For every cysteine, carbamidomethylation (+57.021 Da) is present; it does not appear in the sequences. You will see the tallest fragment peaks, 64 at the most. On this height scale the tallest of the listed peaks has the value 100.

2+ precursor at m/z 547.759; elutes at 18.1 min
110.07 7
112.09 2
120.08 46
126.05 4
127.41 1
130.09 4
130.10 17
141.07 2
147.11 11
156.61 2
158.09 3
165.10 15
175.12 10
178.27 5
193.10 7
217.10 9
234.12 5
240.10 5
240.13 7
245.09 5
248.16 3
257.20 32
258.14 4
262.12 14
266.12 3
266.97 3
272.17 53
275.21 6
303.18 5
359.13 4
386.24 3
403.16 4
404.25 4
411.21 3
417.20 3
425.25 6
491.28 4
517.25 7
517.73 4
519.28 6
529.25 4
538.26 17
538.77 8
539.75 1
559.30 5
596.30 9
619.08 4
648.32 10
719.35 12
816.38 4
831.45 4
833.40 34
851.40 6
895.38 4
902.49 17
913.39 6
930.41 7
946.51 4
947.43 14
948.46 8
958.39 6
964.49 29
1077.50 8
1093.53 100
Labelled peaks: 147.11 y1 +K; 275.21 y2 +K; 404.25 y3 +E; 519.28 y4 +D; 648.32 y5 +E; 719.35 y6 +A; 833.40 y7 +N; 417.20 y7(2+); 947.43 y8 +N; 262.12 b2 +FN; 130.09 y1-NH3; 257.20 y2-H2O; 386.24 y3-H2O; 816.38 y7-NH3; 245.09 b2-NH3; 359.13 b3-NH3; 234.12 a2; 120.08 immonium F
Putative peptide: FNNAEDEKK (0.99)
Modifications: none; Elemental formula: C46H71N13O18; Intensity explained: 33%; Backbone bonds with an ion: 8 of 8; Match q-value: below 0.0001; From protein: ATP synthase subunit alpha (g.31398, A0A1B6FR19); Residues: 247-255; Order taken from the database: none

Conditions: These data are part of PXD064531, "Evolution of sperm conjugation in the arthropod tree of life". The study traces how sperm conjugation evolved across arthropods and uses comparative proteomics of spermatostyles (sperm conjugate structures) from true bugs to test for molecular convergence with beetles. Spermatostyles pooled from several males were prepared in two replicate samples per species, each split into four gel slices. Sample details: organism: Cuerna striata; material: spermatostyles (pooled from several males); extract: SDS-PAGE gel slice, in-gel tryptic digest; fraction: gel slice 3. Digest: trypsin. Mass spectrometer: Orbitrap Fusion Lumos.